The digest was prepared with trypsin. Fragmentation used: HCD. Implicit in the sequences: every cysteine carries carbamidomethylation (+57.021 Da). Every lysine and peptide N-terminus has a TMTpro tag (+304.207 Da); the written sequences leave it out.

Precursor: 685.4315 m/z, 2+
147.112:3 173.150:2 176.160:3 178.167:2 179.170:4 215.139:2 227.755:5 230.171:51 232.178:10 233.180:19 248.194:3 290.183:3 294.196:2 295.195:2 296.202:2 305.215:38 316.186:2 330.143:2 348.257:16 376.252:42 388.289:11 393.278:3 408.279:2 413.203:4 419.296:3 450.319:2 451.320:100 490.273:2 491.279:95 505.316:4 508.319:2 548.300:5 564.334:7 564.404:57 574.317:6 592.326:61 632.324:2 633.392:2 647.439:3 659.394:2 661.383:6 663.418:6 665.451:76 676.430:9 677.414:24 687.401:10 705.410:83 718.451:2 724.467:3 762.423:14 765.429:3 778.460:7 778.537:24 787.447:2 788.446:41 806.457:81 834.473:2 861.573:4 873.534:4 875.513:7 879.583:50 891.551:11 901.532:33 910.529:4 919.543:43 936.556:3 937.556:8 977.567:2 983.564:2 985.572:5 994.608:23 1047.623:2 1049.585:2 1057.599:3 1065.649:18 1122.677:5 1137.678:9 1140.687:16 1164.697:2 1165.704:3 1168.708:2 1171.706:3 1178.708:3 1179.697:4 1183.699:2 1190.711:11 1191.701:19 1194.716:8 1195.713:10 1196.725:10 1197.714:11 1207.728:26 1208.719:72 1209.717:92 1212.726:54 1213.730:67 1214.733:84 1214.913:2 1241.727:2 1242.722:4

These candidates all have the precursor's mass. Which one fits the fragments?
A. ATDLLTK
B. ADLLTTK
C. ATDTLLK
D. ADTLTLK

D fits best.

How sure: 99%
Ions assigned:
internal TL	215.139
cleaved tag	305.215
internal TLT	316.186
a1	348.257
b1	376.252
y1	451.320
b2	491.279
a3	564.334
y2	564.404
b3-H2O	574.317
b3	592.326
y3-H2O	647.439
y3	665.451
parent-H2O++	676.430
a4	677.414
b4-H2O	687.401
b4	705.410
a5	778.460
y4	778.537
b5-H2O	788.446
b5	806.457
y5-H2O	861.573
y5	879.583
a6	891.551
b6-H2O	901.532
b6	919.543
y6	994.608